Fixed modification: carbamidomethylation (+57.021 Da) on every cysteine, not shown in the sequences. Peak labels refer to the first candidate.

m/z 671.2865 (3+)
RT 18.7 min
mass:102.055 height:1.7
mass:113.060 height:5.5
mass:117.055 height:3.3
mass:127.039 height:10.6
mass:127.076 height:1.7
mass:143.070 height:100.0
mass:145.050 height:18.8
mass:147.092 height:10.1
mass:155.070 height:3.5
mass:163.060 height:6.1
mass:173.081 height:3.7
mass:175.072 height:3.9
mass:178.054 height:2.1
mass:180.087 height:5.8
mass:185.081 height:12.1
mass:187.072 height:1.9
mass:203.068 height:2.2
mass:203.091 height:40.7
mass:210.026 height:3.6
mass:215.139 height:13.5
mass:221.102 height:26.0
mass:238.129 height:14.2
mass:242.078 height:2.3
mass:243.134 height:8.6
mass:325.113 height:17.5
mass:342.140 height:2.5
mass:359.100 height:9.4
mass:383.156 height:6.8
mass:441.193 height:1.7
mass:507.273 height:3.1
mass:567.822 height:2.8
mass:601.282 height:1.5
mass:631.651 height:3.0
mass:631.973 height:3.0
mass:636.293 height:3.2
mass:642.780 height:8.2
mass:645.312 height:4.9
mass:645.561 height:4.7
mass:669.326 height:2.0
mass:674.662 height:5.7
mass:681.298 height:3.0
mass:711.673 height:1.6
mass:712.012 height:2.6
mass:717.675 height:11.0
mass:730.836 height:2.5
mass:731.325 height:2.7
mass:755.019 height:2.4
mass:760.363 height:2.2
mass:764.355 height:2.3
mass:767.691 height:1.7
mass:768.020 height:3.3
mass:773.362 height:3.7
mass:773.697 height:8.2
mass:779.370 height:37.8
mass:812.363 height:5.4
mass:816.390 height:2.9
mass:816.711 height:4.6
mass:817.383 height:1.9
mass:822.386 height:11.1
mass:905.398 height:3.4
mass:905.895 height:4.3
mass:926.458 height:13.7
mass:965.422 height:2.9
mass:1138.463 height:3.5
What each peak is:
y6	636.293
y8	764.355
y10	965.422
y12^2	601.282
y13^2	681.298
y14^2	730.836
y15^2	812.363
y17^2	905.398
b2	203.068
b3-H2O	242.078
a2	175.072
immonium E	102.055
y17^2 13C	905.895
Call: DSGEYVCHVSNGAGSRETS [0.90]
PTMs: only the fixed ones
Error: +1.9 ppm
Matched intensity: 7%
Cleavages seen: 8 of 18
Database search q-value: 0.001
Measured neutral mass: 2010.838 Da
Order not shown by the fragments: D1-S2, G3-E4, H8-V9, S10-N11, G12-A13, G14-S19

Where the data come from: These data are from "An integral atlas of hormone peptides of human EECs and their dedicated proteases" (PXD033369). The sample under study is from Homo sapiens. Protease: none. Acquisition was done on Orbitrap Exploris 480.